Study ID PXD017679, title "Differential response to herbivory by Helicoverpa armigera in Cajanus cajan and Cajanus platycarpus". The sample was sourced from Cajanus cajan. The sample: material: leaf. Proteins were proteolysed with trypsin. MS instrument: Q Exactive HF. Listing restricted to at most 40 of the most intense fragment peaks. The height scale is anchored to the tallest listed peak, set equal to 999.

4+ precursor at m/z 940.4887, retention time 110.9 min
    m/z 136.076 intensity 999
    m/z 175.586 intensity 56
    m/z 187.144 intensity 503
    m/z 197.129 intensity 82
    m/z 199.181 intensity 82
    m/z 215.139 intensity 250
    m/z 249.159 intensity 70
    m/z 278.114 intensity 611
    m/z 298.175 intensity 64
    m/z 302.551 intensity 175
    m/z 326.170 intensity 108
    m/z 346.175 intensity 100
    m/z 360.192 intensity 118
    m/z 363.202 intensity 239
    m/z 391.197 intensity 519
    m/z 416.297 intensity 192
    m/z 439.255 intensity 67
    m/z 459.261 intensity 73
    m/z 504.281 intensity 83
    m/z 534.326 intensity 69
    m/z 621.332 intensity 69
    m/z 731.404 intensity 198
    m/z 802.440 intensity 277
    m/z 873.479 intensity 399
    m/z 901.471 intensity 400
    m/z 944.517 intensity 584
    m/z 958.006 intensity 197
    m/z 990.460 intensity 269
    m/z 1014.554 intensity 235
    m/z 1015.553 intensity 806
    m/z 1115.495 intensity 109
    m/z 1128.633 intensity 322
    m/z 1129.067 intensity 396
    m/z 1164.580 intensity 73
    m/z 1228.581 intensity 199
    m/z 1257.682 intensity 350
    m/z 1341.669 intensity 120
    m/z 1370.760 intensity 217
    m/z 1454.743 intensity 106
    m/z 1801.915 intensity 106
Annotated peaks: {"imm. Y": 136.076, "b3": 278.114, "int(PDI)": 326.170, "a4": 363.202, "b4": 391.197, "y3": 416.297, "int(PDII)": 439.255, "b5": 504.281, "y6": 731.404, "y7": 802.440, "y8": 873.479, "y18 2+": 901.471, "y9": 944.517, "y19 2+": 958.006, "y20 2+": 1014.554, "y10": 1015.553, "y11": 1128.633, "y12": 1257.682, "y13": 1370.760, "y18": 1801.915}
Best hit: GGYIISDNSSGNKPDIILIGTGSELEIAAAAAEDLRK - 90%
Mods: none
Chemical formula: C162H268N44O58
Theoretical neutral mass: 3757.9374 Da
Mass error: -3.1 ppm
Intensity explained: 70%
Protein match: transketolase (KK1_031309, A0A151RWZ7)
Stretches of unproven order: G1-Y3, S6-I17, G20-E24, A32-D34, L35-K37